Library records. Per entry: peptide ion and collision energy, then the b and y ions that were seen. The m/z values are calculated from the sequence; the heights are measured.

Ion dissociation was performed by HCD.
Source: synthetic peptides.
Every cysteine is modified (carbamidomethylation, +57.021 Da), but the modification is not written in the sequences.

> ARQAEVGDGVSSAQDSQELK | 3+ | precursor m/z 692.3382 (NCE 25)
MZ:147.113, h:140, label:y1
MZ:228.146, h:20, label:b2
MZ:260.197, h:100, label:y2
MZ:278.646, h:10, label:b5++
MZ:328.180, h:20, label:b6++
MZ:356.204, h:10, label:b3
MZ:389.239, h:80, label:y3
MZ:414.204, h:50, label:b8++
MZ:424.211, h:90, label:y7++
MZ:427.241, h:40, label:b4
MZ:442.715, h:360, label:b9++
MZ:459.730, h:90, label:y8++
MZ:492.249, h:240, label:b10++
MZ:503.246, h:60, label:y9++
MZ:517.298, h:60, label:y4
MZ:535.765, h:180, label:b11++
MZ:546.762, h:260, label:y10++
MZ:556.284, h:250, label:b5
MZ:579.281, h:30, label:b12++
MZ:596.296, h:20, label:y11++
MZ:604.330, h:170, label:y5
MZ:614.799, h:10, label:b13++
MZ:624.807, h:20, label:y12++
MZ:655.352, h:280, label:b6
MZ:678.829, h:30, label:b14++
MZ:710.831, h:20, label:y14++
MZ:712.374, h:80, label:b7
MZ:719.357, h:430, label:y6
MZ:736.342, h:40, label:b15++
MZ:760.365, h:20, label:y15++
MZ:779.858, h:20, label:b16++
MZ:827.401, h:190, label:b8
MZ:843.888, h:10, label:b17++
MZ:847.416, h:520, label:y7
MZ:884.422, h:970, label:b9
MZ:908.409, h:60, label:b18++
MZ:918.453, h:400, label:y8
MZ:964.951, h:20, label:b19++
MZ:983.490, h:540, label:b10
MZ:1005.485, h:450, label:y9
MZ:1070.522, h:120, label:b11
MZ:1092.517, h:1000, label:y10
MZ:1157.555, h:50, label:b12
MZ:1191.585, h:20, label:y11
MZ:1228.592, h:60, label:b13
MZ:1248.607, h:20, label:y12

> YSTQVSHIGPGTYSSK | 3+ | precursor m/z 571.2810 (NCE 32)
MZ:147.113, h:147, label:y1
MZ:234.145, h:206, label:y2
MZ:251.103, h:382, label:b2
MZ:321.177, h:235, label:y3
MZ:370.185, h:177, label:y7++
MZ:398.695, h:29, label:y8++
MZ:484.240, h:147, label:y4
MZ:523.767, h:206, label:y10++
MZ:567.283, h:294, label:y11++
MZ:585.288, h:59, label:y5
MZ:616.817, h:323, label:y12++
MZ:642.309, h:88, label:y6
MZ:680.846, h:147, label:y13++
MZ:731.370, h:500, label:y14++
MZ:739.362, h:382, label:y7
MZ:774.886, h:529, label:y15++
MZ:796.384, h:1000, label:y8
MZ:909.468, h:294, label:y9
MZ:1046.526, h:118, label:y10
MZ:1133.559, h:206, label:y11
MZ:1232.627, h:59, label:y12

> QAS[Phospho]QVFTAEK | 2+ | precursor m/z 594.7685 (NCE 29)
MZ:147.113, h:200, label:y1
MZ:200.103, h:60, label:b2
MZ:276.155, h:120, label:y2
MZ:347.193, h:190, label:y3
MZ:367.101, h:20, label:b3
MZ:448.240, h:370, label:y4
MZ:595.309, h:1000, label:y5
MZ:694.377, h:310, label:y6
MZ:822.436, h:80, label:y7
MZ:989.434, h:80, label:y8
MZ:1042.424, h:20, label:b9
MZ:1060.471, h:20, label:y9

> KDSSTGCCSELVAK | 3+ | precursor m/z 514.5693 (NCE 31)
MZ:147.113, h:230, label:y1
MZ:218.150, h:520, label:y2
MZ:244.129, h:90, label:b2
MZ:288.635, h:70, label:b6++
MZ:317.218, h:260, label:y3
MZ:323.692, h:30, label:y6++
MZ:331.161, h:90, label:b3
MZ:368.650, h:50, label:b7++
MZ:403.707, h:150, label:y7++
MZ:418.193, h:80, label:b4
MZ:430.302, h:260, label:y4
MZ:483.723, h:190, label:y8++
MZ:519.241, h:250, label:b5
MZ:556.703, h:30, label:b10++
MZ:559.345, h:310, label:y5
MZ:576.262, h:470, label:b6
MZ:646.377, h:1000, label:y6
MZ:736.293, h:330, label:b7
MZ:806.408, h:930, label:y7
MZ:896.324, h:50, label:b8
MZ:966.438, h:70, label:y8
MZ:1023.460, h:40, label:y9
MZ:1112.398, h:90, label:b10
MZ:1225.482, h:70, label:b11

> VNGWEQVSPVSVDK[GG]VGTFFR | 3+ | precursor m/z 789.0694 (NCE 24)
MZ:175.119, h:120, label:y1
MZ:214.119, h:450, label:b2
MZ:271.140, h:210, label:b3
MZ:457.219, h:180, label:b4
MZ:469.256, h:100, label:y3
MZ:484.769, h:140, label:y7++
MZ:542.283, h:170, label:y8++
MZ:570.303, h:130, label:y4
MZ:586.262, h:170, label:b5
MZ:591.817, h:150, label:y9++
MZ:627.325, h:630, label:y5
MZ:635.333, h:250, label:y10++
MZ:714.321, h:190, label:b6
MZ:726.393, h:390, label:y6
MZ:733.394, h:670, label:y12++
MZ:776.910, h:1000, label:y13++
MZ:813.389, h:200, label:b7
MZ:826.444, h:380, label:y14++
MZ:890.473, h:390, label:y15++
MZ:954.994, h:790, label:y16++
MZ:1076.545, h:690, label:y18++
MZ:1083.558, h:290, label:y8
MZ:1096.542, h:150, label:b10
MZ:1133.566, h:120, label:y19++
MZ:1182.627, h:120, label:y9
MZ:1269.659, h:190, label:y10
MZ:1465.780, h:160, label:y12

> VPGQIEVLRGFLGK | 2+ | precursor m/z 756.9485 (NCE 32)
MZ:147.113, h:40, label:y1
MZ:197.128, h:50, label:b2
MZ:204.134, h:100, label:y2
MZ:254.150, h:20, label:b3
MZ:317.218, h:50, label:y3
MZ:382.208, h:90, label:b4
MZ:495.293, h:40, label:b5
MZ:521.308, h:50, label:y5
MZ:566.348, h:10, label:y10++
MZ:598.843, h:20, label:b11++
MZ:624.335, h:30, label:b6
MZ:630.377, h:40, label:y11++
MZ:655.385, h:20, label:b12++
MZ:658.888, h:110, label:y12++
MZ:677.409, h:50, label:y6
MZ:683.896, h:20, label:b13++
MZ:707.414, h:1000, label:y13++
MZ:723.404, h:10, label:b7
MZ:790.493, h:80, label:y7
MZ:889.562, h:110, label:y8
MZ:992.589, h:20, label:b9
MZ:1018.604, h:260, label:y9
MZ:1131.688, h:200, label:y10
MZ:1196.679, h:30, label:b11
MZ:1259.747, h:30, label:y11
MZ:1309.763, h:40, label:b12
MZ:1316.769, h:170, label:y12
MZ:1366.784, h:20, label:b13
MZ:1413.821, h:20, label:y13